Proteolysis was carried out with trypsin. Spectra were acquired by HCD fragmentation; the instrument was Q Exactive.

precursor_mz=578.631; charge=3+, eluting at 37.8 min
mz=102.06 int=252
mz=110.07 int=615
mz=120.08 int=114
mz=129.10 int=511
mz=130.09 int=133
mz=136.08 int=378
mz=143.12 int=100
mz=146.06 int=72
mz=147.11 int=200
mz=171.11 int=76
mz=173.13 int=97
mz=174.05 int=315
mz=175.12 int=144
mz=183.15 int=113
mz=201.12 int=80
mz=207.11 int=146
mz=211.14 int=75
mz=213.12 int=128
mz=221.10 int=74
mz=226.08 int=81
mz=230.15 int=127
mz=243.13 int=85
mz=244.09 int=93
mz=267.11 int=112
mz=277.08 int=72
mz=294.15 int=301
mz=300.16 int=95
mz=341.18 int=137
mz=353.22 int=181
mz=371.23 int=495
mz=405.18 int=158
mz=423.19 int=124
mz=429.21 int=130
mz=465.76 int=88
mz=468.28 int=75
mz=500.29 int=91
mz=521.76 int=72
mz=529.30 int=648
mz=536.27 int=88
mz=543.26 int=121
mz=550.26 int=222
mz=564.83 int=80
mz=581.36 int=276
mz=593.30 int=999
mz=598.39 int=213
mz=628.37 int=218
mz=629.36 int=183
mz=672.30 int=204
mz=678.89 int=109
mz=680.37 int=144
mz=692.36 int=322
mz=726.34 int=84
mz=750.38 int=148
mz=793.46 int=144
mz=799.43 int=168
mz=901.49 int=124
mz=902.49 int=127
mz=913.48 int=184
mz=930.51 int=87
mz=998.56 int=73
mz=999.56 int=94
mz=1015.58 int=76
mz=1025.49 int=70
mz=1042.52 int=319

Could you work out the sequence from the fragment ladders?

A precursor at m/z 578.631 with charge 3+ means a neutral mass of 1732.871 Da.

y series, C-terminal end first, starting from the mass of water plus a proton (19.018):
y1 147.11: +128.09 = K
y2 294.15: +147.04 = M(+15.99)
y3 423.19: +129.04 = E
y4 536.27: +113.08 = L/I
y5 593.30: +57.03 = G
y6 692.36: +99.06 = V
From the end of the y ladder to the whole peptide (MH+): 1041.52 = an open gap

The b series is read from the N-terminus and starts from a proton (1.007):
b? 371.23: +370.22 = an open gap
b? 468.28: +97.05 = P
b? 581.36: +113.08 = L/I
b? 799.43: +218.07 = a gap consistent with A + M(+15.99), or M + S
b? 913.48: +114.05 = N
b? 1042.52: +129.04 = E

Combined: [370.22 Da]PL[218.07 Da]NEVGLEM(ox)K. These steps give only the mass of each gap. L = Leu or Ile.

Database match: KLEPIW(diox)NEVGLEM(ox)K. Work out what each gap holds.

The gap of 370.22 is KLE, calculated 370.222.
The gap of 218.07 is W(diox), calculated 218.069.
Its calculated mass is 1732.871 Da, and the precursor gives 1732.871.

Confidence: 90%
Fragment annotation: y5 at 593.30, y5-CH4SO at 529.30, y1-H2O at 129.10, b3 at 371.23, y6 at 692.36, b8 at 1042.52, y2 at 294.15, b5 at 581.36, immonium E at 102.06, y6-CH4SO at 628.37, internal-PIW(diox)NE at 672.30, y1 at 147.11, b7 at 913.48, b3-H2O at 353.22, b6 at 799.43, y3-H2O at 405.18, y1-NH3 at 130.09, internal-PIW(diox) at 429.21, y2-CH4SO at 230.15, y3 at 423.19, internal-PIW(diox)N at 543.26, internal-GLE at 300.16, y4 at 536.27, b4 at 468.28, b8^2+ at 521.76, b8-NH3 at 1025.49